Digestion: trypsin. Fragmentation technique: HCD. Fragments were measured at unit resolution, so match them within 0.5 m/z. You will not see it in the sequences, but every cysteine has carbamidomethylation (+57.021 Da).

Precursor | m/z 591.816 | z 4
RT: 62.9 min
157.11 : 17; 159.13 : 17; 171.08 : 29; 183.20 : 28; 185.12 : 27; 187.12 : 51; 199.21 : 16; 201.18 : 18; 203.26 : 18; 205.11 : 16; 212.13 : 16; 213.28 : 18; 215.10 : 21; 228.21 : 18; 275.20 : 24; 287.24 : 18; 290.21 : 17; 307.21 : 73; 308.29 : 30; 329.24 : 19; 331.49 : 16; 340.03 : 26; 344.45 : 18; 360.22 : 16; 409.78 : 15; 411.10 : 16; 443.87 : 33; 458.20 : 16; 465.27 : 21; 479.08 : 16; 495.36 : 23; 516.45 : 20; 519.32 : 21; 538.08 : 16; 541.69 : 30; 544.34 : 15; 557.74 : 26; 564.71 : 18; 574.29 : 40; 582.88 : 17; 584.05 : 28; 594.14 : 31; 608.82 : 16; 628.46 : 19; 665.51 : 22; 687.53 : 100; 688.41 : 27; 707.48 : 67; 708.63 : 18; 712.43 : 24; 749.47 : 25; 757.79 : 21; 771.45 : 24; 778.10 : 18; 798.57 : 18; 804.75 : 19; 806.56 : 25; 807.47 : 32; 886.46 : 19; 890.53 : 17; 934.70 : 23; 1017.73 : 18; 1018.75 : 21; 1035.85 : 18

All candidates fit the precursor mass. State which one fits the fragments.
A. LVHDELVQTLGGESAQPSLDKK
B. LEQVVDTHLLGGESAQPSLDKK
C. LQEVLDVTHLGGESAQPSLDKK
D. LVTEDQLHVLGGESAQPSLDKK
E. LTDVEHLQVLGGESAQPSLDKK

Select A (LVHDELVQTLGGESAQPSLDKK). b and y ions matched in the spectrum: 14 for A, 8 for B, 11 for C, 9 for D and 12 for E.

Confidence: near certain
Fragment matches:
y2	275.20
y6	687.53
y6(2+)	344.45
y8(2+)	443.87
y12(2+)	608.82
y13(2+)	665.51
b2	213.28
b4	465.27
b5	594.14
b6	707.48
b7	806.56
b8	934.70
y7-NH3	798.57
b9-H2O	1017.73
y8 or y17(2+)	886.46
y6 M+1	688.41
b6 M+1	708.63